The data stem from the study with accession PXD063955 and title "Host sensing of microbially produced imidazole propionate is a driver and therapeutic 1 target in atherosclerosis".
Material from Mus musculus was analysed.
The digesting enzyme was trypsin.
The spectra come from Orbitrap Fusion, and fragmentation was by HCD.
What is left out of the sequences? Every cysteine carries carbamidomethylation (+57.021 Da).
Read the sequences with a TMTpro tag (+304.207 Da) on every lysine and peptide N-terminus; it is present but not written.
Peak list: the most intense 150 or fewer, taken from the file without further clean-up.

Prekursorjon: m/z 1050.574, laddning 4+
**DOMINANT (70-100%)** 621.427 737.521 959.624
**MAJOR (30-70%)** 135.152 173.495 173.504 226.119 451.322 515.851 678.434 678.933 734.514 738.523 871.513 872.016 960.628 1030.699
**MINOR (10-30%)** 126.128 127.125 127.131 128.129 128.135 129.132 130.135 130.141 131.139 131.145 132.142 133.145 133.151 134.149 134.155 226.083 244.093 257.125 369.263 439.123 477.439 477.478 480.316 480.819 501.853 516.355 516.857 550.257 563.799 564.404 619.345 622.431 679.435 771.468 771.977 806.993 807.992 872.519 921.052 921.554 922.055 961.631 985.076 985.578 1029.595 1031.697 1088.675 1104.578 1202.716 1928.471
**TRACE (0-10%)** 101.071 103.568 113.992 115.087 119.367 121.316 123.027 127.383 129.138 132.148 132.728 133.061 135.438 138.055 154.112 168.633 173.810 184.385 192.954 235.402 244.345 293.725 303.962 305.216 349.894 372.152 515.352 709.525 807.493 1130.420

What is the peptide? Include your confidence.
KPPVPLDWAEVQSQGEANADQQNEPQLGLK
Confidence in the match: 99%

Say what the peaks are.
451.322 y1 +K | 564.404 y2 +L | 621.427 y3 +G | 734.514 y4 +L | 959.624 y6 +PQ | 480.316 y6(2+) | 1088.675 y7 +E | 1202.716 y8 +N | 737.521 b1 +K | 369.263 b1(2+) | 1030.699 b4 +PPV | 515.851 b4(2+) | 678.434 b7(2+) +PLD | 771.468 b8(2+) +W | 806.993 b9(2+) +A | 871.513 b10(2+) +E | 921.052 b11(2+) +V | 985.076 b12(2+) +Q | 709.525 a1 | 226.119 int(PQ) | 244.093 int(DQ) | 257.125 int(QQ) | 372.152 int(DQQ) | 619.345 int(PPVPLD) | 101.071 Q immonium | 305.216 intact tag | 126.128 reporter ion | 127.125 reporter ion | 127.131 reporter ion | 128.129 reporter ion | 128.135 reporter ion | 129.132 reporter ion | 129.138 reporter ion | 130.135 reporter ion | 130.141 reporter ion | 131.139 reporter ion | 131.145 reporter ion | 132.142 reporter ion | 132.148 reporter ion | 133.145 reporter ion | 133.151 reporter ion | 134.149 reporter ion | 134.155 reporter ion | 135.152 reporter ion | 480.819 y6(2+) M+1 | 516.355 b4(2+) M+1 | 516.857 b4(2+) M+2 | 622.431 y3 M+1 | 678.933 b7(2+) M+1 | 679.435 b7(2+) M+2 | 738.523 b1 M+1 | 807.493 b9(2+) M+1 | 807.992 b9(2+) M+2 | 872.016 b10(2+) M+1 | 872.519 b10(2+) M+2 | 921.554 b11(2+) M+1 | 922.055 b11(2+) M+2 | 960.628 y6 M+1 | 961.631 y6 M+2 | 985.578 b12(2+) M+1 | 1031.697 b4 M+1

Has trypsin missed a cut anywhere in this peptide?
Zero missed sites.